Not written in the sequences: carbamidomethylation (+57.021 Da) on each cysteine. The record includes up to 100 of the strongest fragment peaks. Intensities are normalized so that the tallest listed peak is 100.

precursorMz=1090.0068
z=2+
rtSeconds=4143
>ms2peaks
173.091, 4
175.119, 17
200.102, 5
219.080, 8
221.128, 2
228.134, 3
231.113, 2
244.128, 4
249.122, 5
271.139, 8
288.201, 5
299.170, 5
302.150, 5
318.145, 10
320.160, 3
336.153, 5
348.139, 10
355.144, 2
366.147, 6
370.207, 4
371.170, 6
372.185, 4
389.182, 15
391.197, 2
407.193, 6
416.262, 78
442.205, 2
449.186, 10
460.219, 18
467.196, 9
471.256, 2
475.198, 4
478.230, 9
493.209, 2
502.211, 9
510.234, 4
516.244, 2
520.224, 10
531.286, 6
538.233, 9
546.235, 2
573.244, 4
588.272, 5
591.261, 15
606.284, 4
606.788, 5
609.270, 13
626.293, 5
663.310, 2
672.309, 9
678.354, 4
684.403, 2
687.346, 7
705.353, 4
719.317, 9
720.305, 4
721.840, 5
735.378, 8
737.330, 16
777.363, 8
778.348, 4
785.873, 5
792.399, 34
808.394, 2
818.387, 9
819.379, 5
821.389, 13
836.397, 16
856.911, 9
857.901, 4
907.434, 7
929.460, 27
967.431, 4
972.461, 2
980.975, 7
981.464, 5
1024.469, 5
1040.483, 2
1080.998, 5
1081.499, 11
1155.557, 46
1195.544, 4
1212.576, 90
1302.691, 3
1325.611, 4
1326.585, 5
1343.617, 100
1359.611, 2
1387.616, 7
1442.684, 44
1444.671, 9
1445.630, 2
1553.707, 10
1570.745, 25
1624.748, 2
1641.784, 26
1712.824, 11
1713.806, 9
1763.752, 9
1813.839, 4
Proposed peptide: MSFTAAQVMGPEHGGFDGALR
Match probability: 99%
Modifications: none; Precursor error: +0.2 ppm; Explained intensity: 86%; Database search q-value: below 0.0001; Organism: Myxococcus xanthus; Order not fixed by the main ion series: M1-S2, P11-E12, G18-A19
Fragment assignments: 175.119: y1; 288.201: y2; 416.262: y4; 531.286: y5; 678.354: y6; 735.378: y7; 792.399: y8; 929.460: y9; 1155.557: y11; 1212.576: y12; 606.788: y12^2; 1343.617: y13; 672.309: y13^2; 1442.684: y14; 721.840: y14^2; 1570.745: y15; 785.873: y15^2; 1641.784: y16; 821.389: y16^2; 1712.824: y17; 856.911: y17^2; 1813.839: y18; 907.434: y18^2; 980.975: y19^2; 219.080: b2; 366.147: b3; 467.196: b4; 538.233: b5; 609.270: b6; 737.330: b7; 836.397: b8; 967.431: b9; 1024.469: b10; 1387.616: b13; 1763.752: b17; 1040.483: y10-H2O; 1195.544: y12-NH3; 1325.611: y13-H2O; 1326.585: y13-NH3; 663.310: y13-H2O^2; 1553.707: y15-NH3; 777.363: y15-NH3^2; 1624.748: y16-NH3; 972.461: y19-NH3^2; 348.139: b3-H2O; 449.186: b4-H2O; 520.224: b5-H2O; 591.261: b6-H2O; 719.317: b7-H2O; 720.305: b7-NH3; 818.387: b8-H2O; 819.379: b8-NH3; 510.234: a5; 1359.611: a13; 1080.998: precursor-H2O^2; 1081.499: precursor-NH3^2; 173.091: internal TA; 200.102: internal AQ; 221.128: internal FT-CO; 228.134: internal QV; 231.113: internal FT-H2O; 244.128: internal TAA; 249.122: internal FT; 271.139: internal AAQ; 299.170: internal AQV; 302.150: internal FTA-H2O; 318.145: internal SFT-H2O; 320.160: internal FTA; 336.153: internal SFT; 370.207: internal AAQV; 372.185: internal TAAQ; 391.197: internal FTAA; 407.193: internal SFTA

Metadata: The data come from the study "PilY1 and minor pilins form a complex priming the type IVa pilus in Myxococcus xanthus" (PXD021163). The specimen is from Myxococcus xanthus DK 1622. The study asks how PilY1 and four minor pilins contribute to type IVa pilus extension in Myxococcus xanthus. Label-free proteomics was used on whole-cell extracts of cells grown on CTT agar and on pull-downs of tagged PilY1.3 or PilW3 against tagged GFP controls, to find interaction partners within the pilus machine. Recorded for this sample: strain: DK1622 derivative. Peptides were generated by digestion with trypsin. Mass spectrometer: Q Exactive.